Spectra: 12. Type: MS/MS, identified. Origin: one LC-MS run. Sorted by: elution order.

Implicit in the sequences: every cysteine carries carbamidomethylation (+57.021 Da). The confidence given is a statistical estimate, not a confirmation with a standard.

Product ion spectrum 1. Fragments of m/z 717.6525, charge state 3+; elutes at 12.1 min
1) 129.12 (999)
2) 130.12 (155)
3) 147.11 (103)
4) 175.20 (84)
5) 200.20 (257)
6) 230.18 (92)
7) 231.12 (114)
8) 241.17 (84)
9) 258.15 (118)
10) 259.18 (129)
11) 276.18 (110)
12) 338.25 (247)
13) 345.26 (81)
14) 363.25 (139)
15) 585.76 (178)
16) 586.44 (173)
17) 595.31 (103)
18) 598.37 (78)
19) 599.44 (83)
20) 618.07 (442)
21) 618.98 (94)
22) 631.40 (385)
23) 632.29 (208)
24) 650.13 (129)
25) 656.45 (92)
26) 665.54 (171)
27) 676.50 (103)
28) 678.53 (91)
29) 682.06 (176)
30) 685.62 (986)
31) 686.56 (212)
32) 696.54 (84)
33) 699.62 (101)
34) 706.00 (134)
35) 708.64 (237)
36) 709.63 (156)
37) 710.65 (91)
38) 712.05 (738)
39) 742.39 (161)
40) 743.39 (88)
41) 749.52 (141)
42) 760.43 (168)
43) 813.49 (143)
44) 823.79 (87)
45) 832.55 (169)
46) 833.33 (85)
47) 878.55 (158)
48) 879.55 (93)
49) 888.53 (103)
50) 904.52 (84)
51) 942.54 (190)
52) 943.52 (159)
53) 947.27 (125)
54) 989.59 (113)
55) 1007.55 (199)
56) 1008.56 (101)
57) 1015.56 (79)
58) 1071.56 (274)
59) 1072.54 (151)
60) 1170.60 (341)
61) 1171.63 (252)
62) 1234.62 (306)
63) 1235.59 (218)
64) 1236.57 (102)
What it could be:
#1 EETKEDTAEETKEPEEEK 99%
Peak labels: 129.12 = y1-H2O, 147.11 = y1, 231.12 = a2, 241.17 = b2-H2O, 258.15 = y2-H2O, 259.18 = b2 or y2-NH3, 276.18 = y2, 598.37 = y15+++, 631.40 = y5, 696.54 = b12++, 712.05 = p-H2O+++, 742.39 = y6-H2O, 743.39 = y6-H2O M+1, 760.43 = y6, 832.55 = y14++, 888.53 = y7, 904.52 = b8, 947.27 = y16++, 989.59 = y8, 1015.56 = b9-H2O

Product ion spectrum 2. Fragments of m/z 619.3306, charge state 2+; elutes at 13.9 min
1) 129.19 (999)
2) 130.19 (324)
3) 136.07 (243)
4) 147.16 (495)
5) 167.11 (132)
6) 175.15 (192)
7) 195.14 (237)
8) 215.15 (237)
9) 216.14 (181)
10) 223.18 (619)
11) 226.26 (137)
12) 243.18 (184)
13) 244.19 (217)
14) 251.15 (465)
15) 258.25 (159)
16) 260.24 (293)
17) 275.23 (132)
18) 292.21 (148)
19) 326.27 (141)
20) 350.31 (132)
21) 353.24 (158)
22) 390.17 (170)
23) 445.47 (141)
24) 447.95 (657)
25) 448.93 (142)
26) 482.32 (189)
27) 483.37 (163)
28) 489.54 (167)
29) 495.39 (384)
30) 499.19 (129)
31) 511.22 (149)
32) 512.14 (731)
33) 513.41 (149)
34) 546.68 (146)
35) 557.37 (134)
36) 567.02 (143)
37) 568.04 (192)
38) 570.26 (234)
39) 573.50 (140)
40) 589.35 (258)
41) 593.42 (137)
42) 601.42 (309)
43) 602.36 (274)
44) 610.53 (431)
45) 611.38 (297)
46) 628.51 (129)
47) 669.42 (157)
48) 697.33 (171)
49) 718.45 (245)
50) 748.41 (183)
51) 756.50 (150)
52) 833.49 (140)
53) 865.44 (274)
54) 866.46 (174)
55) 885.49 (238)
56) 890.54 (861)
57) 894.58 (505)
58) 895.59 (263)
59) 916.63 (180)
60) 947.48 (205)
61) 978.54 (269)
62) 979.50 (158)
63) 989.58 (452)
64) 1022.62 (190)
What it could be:
#1 SQHEQSPAIIK 99%
Peak labels: 129.19 = y1-H2O, 147.16 = y1, 216.14 = b2, 243.18 = y2-NH3, 260.24 = y2, 353.24 = b3, 482.32 = b4, 512.14 = y9++, 610.53 = p-H2O++, 628.51 = y6, 697.33 = b6, 756.50 = y7, 865.44 = b8, 866.46 = b8 M+1, 885.49 = y8, 978.54 = b9, 979.50 = b9 M+1, 1022.62 = y9

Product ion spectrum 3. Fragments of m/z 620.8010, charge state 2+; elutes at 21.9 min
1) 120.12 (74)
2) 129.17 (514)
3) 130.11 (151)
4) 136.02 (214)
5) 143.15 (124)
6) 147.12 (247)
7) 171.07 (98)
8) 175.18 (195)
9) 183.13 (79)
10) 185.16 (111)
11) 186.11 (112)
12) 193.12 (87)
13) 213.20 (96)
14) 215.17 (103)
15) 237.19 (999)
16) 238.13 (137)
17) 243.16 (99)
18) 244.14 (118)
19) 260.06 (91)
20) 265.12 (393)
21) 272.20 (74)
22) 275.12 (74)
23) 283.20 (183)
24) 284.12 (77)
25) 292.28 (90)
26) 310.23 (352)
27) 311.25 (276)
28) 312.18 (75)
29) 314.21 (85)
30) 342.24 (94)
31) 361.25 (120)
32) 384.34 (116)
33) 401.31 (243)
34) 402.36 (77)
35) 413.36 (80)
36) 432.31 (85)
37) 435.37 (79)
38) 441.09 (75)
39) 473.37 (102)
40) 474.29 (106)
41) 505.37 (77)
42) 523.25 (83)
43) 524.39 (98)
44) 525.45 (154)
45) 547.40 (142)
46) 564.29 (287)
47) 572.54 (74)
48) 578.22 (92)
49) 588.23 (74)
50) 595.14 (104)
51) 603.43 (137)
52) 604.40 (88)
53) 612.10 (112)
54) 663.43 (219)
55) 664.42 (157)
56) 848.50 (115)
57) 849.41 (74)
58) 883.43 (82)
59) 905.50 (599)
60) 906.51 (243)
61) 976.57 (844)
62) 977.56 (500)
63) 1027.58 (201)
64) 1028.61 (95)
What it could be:
#1 TYAGGQVYPER 99%
Peak labels: 136.02 = immonium Y, 175.18 = y1, 237.19 = a2, 265.12 = b2, 401.31 = y3, 402.36 = y3 M+1, 432.31 = b5-H2O, 564.29 = y4, 578.22 = b6, 612.10 = p-H2O++, 663.43 = y5, 848.50 = y7, 849.41 = y7 M+1, 905.50 = y8, 906.51 = y8 M+1, 976.57 = y9, 977.56 = y9 M+1

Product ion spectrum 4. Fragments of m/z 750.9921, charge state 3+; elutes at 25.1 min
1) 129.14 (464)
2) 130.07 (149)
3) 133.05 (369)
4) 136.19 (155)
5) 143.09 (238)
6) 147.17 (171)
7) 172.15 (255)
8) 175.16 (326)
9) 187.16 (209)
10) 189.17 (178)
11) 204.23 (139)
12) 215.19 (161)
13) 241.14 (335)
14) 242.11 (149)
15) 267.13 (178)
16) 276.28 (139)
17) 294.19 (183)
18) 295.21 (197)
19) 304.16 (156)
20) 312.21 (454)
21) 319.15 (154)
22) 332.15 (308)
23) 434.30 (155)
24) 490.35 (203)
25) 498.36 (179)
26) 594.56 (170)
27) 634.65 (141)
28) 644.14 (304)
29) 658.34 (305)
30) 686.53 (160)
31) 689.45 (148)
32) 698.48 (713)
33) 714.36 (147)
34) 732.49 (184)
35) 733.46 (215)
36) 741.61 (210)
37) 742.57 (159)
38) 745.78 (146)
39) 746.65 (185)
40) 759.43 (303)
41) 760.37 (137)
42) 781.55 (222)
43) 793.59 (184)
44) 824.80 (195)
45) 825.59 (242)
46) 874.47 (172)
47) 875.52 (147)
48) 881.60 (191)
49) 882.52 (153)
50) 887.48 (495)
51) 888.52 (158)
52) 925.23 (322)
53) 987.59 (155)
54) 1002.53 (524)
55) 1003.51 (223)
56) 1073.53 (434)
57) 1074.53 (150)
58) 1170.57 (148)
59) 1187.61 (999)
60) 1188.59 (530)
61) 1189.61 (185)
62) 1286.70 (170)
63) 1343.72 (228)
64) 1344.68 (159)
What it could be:
#1 GNCASLSAM[Oxidation]GVNADQTCSVHR 99%
Peak labels: 172.15 = b2, 175.16 = y1, 294.19 = y2-H2O, 295.21 = y2-NH3, 304.16 = a3, 312.21 = y2, 332.15 = b3, 490.35 = b5, 498.36 = y4, 594.56 = y10++, 644.14 = y11++, 658.34 = y5, 759.43 = y6, 760.37 = y6 M+1, 781.55 = y14++, 824.80 = y15++, 881.60 = y16++, 887.48 = y7, 888.52 = y7 M+1, 925.23 = y17++, 1002.53 = y8, 1003.51 = y8 M+1, 1073.53 = y9, 1074.53 = y9 M+1, 1170.57 = y10-NH3, 1187.61 = y10, 1188.59 = y10 M+1, 1286.70 = y11, 1343.72 = y12, 1344.68 = y12 M+1

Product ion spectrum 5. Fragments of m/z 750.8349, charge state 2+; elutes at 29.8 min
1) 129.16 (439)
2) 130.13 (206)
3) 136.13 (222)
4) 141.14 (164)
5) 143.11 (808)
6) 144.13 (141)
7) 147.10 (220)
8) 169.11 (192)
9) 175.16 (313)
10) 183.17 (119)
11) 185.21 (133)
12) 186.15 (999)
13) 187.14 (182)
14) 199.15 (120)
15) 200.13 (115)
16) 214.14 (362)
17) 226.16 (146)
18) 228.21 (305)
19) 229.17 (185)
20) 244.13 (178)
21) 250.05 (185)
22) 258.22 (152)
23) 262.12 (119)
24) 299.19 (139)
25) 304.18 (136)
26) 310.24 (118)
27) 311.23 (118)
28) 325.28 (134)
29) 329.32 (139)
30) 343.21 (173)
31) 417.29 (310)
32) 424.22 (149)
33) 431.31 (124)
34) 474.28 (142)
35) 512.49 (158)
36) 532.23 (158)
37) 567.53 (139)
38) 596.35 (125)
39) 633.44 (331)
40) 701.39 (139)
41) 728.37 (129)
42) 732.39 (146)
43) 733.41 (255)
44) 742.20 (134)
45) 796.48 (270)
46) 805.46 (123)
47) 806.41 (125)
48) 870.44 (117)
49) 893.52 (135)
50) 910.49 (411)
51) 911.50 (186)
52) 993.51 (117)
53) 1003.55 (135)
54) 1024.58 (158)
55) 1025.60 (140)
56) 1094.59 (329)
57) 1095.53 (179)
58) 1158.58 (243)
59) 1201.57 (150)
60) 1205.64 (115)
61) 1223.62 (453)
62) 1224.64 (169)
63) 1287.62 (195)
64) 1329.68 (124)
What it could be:
#1 NVETM[Oxidation]NYTDIER 99%
Peak labels: 136.13 = immonium Y, 175.16 = y1, 186.15 = a2, 214.14 = b2, 304.18 = y2, 325.28 = b3-H2O, 343.21 = b3, 417.29 = y3, 532.23 = y4, 633.44 = y5, 796.48 = y6, 910.49 = y7, 911.50 = y7 M+1, 1158.58 = y9, 1287.62 = y10

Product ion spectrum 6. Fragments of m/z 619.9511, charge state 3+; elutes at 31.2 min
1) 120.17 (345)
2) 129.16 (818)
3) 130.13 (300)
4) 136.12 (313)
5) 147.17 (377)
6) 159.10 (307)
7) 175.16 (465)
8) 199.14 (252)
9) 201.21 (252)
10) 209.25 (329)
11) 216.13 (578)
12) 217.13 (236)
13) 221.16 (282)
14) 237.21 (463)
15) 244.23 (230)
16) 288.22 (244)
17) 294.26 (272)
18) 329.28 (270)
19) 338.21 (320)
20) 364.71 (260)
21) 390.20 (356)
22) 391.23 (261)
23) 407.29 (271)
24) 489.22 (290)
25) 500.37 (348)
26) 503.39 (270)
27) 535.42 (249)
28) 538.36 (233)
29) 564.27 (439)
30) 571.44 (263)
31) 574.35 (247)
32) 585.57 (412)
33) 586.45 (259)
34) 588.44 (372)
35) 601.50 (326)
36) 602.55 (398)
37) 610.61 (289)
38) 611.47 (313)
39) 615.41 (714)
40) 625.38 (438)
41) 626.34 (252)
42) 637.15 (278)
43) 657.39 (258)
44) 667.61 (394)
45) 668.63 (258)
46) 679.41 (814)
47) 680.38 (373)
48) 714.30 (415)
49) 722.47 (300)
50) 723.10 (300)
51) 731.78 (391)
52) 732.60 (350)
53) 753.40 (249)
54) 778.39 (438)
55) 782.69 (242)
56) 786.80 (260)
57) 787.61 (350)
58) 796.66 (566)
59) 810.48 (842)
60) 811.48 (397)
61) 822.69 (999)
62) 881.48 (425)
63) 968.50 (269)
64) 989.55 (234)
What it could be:
#1 M[Oxidation]GNAVVSAGSSAGQSFSER 99%
Peak labels: 120.17 = immonium F, 175.16 = y1, 390.20 = b4, 391.23 = y3, 489.22 = b5 or b11++, 538.36 = y4, 588.44 = b6, 625.38 = y5, 657.39 = b7-H2O, 753.40 = y6, 810.48 = y7, 811.48 = y7 M+1, 881.48 = y8, 968.50 = y9

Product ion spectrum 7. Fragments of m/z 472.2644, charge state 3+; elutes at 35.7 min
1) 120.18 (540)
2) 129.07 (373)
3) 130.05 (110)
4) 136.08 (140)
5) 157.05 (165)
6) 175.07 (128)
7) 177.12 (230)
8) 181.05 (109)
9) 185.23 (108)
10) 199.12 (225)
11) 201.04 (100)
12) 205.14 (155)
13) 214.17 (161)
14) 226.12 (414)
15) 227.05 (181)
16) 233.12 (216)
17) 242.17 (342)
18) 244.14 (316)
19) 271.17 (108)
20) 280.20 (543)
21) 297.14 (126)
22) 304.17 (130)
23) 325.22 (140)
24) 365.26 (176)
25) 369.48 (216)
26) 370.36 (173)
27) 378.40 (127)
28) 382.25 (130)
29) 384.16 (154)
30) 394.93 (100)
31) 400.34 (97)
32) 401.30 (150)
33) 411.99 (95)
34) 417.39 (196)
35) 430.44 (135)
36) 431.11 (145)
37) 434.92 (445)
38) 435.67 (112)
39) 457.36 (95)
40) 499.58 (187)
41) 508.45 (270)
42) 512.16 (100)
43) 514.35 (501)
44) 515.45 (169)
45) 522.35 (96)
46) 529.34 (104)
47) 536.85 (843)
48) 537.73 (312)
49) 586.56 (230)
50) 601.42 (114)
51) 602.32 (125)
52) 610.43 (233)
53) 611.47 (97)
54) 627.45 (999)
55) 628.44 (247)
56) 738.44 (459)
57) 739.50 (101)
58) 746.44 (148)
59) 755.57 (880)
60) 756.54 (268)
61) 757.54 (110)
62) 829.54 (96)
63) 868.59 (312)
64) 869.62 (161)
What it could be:
#1 ENVGFIQLNRPK 99%
Peak labels: 120.18 = immonium F, 129.07 = y1-H2O, 226.12 = b2-H2O or y2-H2O, 244.14 = b2 or y2, 325.22 = b3-H2O, 378.40 = y6++, 382.25 = b4-H2O or y3-H2O, 394.93 = b7++, 400.34 = y3, 434.92 = y7++, 508.45 = y8++ or b9++, 514.35 = y4, 515.45 = y4 M+1, 536.85 = y9++, 586.56 = y10++ or b10++, 610.43 = y5-NH3, 611.47 = y5-NH3 M+1, 627.45 = y5, 628.44 = y5 M+1, 755.57 = y6, 756.54 = y6 M+1, 868.59 = y7, 869.62 = y7 M+1

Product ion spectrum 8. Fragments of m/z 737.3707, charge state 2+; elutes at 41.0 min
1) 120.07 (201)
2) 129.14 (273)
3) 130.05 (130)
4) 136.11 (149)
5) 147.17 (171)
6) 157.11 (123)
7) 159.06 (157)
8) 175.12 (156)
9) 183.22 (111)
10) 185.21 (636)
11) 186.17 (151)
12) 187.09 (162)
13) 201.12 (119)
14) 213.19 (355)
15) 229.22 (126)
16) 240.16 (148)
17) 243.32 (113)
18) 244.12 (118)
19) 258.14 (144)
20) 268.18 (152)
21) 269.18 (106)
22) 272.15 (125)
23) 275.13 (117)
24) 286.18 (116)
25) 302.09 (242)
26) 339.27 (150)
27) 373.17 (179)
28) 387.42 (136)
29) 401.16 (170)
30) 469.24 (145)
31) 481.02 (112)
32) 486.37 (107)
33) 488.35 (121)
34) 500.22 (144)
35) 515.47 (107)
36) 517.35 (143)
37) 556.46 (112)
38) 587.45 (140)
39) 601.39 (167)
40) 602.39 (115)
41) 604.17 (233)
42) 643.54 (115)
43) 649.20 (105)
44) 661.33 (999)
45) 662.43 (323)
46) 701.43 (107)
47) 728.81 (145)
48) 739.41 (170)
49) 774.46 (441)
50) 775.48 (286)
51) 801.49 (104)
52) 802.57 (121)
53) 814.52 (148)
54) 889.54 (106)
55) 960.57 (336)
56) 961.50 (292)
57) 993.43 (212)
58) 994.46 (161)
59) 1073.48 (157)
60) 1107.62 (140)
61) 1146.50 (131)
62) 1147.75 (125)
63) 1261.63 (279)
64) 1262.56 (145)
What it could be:
#1 VLDGEWLGSGNAQK 99%
Peak labels: 129.14 = y1-H2O, 147.17 = y1, 159.06 = immonium W, 185.21 = a2, 213.19 = b2, 258.14 = y2-NH3, 275.13 = y2, 481.02 = y9++, 486.37 = a5, 517.35 = y5, 661.33 = y7, 662.43 = y7 M+1, 774.46 = y8, 775.48 = y8 M+1, 960.57 = y9, 1146.50 = y11, 1261.63 = y12, 1262.56 = y12 M+1

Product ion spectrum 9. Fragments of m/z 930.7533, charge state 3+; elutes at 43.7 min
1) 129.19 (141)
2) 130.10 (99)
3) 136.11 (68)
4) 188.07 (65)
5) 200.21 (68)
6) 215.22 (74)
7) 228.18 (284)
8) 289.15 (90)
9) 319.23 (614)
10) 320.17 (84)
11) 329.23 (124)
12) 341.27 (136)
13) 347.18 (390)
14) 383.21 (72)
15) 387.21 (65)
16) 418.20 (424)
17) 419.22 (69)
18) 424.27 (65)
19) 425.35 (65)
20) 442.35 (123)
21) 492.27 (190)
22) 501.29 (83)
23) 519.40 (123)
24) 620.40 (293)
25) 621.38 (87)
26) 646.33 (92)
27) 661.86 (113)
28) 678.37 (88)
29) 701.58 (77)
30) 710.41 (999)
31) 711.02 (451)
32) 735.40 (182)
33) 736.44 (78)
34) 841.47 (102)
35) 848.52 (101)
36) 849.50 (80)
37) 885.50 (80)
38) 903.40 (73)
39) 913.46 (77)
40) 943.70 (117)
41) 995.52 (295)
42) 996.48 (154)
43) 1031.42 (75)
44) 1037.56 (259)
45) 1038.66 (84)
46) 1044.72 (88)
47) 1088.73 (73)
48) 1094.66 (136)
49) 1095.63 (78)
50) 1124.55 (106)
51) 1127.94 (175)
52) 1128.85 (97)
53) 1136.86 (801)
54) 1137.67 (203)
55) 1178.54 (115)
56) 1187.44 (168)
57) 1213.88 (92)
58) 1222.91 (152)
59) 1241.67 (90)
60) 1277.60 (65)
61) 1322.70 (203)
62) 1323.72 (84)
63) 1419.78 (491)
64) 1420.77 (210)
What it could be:
#1 CWATPSSDSGDKEQFVFIDKGCQK 99%
Peak labels: 129.19 = y1-H2O, 319.23 = a2, 329.23 = b2-H2O, 347.18 = b2, 418.20 = b3, 419.22 = b3 M+1, 492.27 = y4, 501.29 = b4-H2O, 519.40 = b4, 620.40 = y5, 621.38 = y5 M+1, 711.02 = b13++, 735.40 = y6, 736.44 = y6 M+1, 848.52 = y7, 943.70 = y16++, 995.52 = y8, 996.48 = y8 M+1, 1031.42 = b10-H2O, 1044.72 = y18++, 1094.66 = y9, 1095.63 = y9 M+1, 1136.86 = y20++, 1178.54 = b21++, 1187.44 = y21++, 1222.91 = y22++, 1241.67 = y10, 1322.70 = b23++

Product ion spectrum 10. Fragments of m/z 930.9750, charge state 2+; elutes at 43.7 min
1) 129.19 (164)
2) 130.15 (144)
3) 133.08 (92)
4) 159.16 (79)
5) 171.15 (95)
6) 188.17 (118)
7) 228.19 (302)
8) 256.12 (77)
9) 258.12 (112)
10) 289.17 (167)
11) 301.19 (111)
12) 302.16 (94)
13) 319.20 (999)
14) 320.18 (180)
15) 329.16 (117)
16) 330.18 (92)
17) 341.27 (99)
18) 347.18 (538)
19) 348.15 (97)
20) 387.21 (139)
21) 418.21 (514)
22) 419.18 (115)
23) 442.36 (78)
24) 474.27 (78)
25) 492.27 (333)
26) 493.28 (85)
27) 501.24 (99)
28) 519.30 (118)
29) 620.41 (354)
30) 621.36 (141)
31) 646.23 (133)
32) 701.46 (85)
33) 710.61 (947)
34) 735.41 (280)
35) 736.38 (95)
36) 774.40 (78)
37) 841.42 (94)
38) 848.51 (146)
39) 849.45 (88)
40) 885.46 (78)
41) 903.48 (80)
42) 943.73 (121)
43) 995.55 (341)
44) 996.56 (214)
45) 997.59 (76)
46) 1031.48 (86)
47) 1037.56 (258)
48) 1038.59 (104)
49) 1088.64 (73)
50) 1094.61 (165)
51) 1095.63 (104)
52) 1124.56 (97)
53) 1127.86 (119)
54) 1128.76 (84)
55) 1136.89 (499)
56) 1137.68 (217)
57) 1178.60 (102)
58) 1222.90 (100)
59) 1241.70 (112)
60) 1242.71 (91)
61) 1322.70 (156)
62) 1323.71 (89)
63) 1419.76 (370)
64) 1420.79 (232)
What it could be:
#1 LNITPPTSPVYGSGGASSR 90%
Peak labels: 228.19 = b2, 341.27 = b3, 442.36 = b4, 519.30 = y11++, 621.36 = y7, 710.61 = y15++, 841.42 = y9, 903.48 = b9-H2O, 1037.56 = y11, 1038.59 = y11 M+1, 1124.56 = y12, 1322.70 = y14, 1323.71 = y14 M+1, 1419.76 = y15, 1420.79 = y15 M+1

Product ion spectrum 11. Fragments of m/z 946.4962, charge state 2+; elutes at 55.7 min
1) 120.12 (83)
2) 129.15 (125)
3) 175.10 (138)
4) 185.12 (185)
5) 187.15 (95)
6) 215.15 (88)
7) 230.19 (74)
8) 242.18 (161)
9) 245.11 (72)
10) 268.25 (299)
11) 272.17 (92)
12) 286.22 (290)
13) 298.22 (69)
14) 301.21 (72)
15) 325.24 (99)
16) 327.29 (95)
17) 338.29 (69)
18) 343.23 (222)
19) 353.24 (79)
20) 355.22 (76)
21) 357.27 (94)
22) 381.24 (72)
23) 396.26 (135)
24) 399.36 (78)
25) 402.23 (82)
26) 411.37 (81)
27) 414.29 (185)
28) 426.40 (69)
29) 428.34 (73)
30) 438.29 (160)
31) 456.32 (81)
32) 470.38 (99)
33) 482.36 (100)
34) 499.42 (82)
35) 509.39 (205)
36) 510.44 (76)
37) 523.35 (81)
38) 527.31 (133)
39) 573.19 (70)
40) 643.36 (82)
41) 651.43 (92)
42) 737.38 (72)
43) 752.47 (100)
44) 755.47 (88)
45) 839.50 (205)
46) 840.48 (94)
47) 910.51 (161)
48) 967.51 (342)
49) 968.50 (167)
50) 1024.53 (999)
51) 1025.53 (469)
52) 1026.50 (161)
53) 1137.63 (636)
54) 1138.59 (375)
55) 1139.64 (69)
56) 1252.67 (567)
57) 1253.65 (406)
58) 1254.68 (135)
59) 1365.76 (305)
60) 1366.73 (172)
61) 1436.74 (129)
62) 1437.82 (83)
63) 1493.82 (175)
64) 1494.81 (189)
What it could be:
#1 IATLGALDLGGASTQNAYR 99%
Peak labels: 175.10 = y1, 185.12 = b2, 268.25 = b3-H2O, 286.22 = b3, 338.29 = y2, 381.24 = b4-H2O, 399.36 = b4, 428.34 = a5, 438.29 = b5-H2O, 456.32 = b5, 499.42 = a6, 509.39 = b6-H2O, 510.44 = b6-H2O M+1, 523.35 = y4, 527.31 = b6, 651.43 = y5, 737.38 = b8-H2O, 752.47 = y6, 755.47 = b8, 839.50 = y7, 840.48 = y7 M+1, 910.51 = y8, 967.51 = y9, 968.50 = y9 M+1, 1024.53 = y10, 1025.53 = y10 M+1, 1137.63 = y11, 1138.59 = y11 M+1, 1252.67 = y12, 1253.65 = y12 M+1, 1365.76 = y13, 1366.73 = y13 M+1, 1436.74 = y14, 1437.82 = y14 M+1, 1493.82 = y15, 1494.81 = y15 M+1

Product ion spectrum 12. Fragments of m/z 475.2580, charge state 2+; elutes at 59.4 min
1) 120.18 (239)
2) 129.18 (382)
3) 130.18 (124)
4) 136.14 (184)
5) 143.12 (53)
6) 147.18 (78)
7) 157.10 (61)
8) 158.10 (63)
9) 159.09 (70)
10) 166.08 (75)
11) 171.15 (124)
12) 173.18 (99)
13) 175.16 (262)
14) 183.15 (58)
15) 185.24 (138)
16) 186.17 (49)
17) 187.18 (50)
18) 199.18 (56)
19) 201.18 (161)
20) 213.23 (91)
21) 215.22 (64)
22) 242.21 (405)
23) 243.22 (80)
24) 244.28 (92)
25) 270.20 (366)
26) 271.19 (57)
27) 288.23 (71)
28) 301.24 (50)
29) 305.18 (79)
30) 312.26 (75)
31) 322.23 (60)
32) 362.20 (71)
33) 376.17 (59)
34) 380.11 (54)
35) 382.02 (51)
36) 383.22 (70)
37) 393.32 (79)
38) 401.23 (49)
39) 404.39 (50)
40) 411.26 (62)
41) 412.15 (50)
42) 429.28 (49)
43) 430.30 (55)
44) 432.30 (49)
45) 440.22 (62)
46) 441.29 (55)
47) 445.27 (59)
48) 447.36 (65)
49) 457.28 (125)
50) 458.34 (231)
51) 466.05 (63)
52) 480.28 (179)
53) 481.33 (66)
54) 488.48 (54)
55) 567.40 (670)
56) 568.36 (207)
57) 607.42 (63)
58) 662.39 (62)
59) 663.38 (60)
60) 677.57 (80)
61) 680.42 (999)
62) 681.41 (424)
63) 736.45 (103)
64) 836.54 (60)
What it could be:
#1 [Acetyl]-AGVISSAFR 99%
Peak labels: 120.18 = immonium F, 143.12 = a2, 158.10 = y1-NH3, 171.15 = b2, 175.16 = y1, 242.21 = a3, 270.20 = b3, 305.18 = y2-NH3, 322.23 = y2, 383.22 = b4, 393.32 = y3, 480.28 = y4, 481.33 = y4 M+1, 567.40 = y5, 568.36 = y5 M+1, 662.39 = y6-H2O, 680.42 = y6, 681.41 = y6 M+1, 836.54 = y8

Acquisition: The origin of the sample is Exaiptasia diaphana. The study asks how the identity of the dinoflagellate symbiont (native Breviolum minutum versus non-native Symbiodinium microadriaticum or Durusdinium trenchii) shapes the host proteome and metabolome response of the anemone Aiptasia to heat stress. Inoculated anemones were kept at control temperature or ramped to 32 °C, with 5 replicate jars per symbiont and temperature, and the host fraction was analysed. Experimental condition: material: host tissue fraction (symbionts removed). Proteolysis was carried out with trypsin. Instrument used: Orbitrap Fusion Lumos. Fragmentation used: HCD. Expect fragment mass errors of up to 0.5 m/z.